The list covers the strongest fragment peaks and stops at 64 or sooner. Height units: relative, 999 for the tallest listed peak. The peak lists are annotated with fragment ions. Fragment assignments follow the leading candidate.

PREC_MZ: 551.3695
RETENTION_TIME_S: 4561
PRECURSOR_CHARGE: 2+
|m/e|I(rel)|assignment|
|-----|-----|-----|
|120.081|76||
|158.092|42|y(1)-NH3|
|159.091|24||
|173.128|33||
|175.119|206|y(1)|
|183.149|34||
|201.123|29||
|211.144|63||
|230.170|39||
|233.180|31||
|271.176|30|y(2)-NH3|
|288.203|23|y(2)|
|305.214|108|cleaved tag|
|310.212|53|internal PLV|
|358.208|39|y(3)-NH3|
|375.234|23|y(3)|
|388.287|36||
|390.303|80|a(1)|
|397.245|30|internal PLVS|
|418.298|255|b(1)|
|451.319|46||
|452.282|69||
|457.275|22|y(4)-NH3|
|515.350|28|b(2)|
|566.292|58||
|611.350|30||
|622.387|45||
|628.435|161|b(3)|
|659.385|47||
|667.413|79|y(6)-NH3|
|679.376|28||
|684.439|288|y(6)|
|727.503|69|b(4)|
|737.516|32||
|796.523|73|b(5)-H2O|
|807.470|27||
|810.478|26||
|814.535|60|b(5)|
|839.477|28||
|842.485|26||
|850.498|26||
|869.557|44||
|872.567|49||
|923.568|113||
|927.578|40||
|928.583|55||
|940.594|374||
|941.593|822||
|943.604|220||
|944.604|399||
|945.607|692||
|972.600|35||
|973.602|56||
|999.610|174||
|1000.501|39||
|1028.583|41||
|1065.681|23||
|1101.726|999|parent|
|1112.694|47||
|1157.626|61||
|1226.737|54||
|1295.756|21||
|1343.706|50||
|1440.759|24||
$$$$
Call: [TMTpro]-LPLVSLR
Estimated confidence: 0.99
Modifications: a TMTpro tag on the N-terminus | Molecular formula: C45[13C]7H93N11[15N]2O12 | Explained intensity: 38% | Measured neutral mass: 1100.724 Da

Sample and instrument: The sample under study is from Rattus norvegicus. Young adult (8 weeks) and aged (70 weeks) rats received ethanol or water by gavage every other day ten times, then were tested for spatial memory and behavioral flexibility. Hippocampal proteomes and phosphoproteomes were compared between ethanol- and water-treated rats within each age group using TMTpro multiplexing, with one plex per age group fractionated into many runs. Conditions of this sample: material: hippocampus; time: aged (70 weeks old at start); tmt mix: ethanol gavage and water gavage rats; fraction: 23. Cleavage enzyme: trypsin. Run on Q Exactive HF.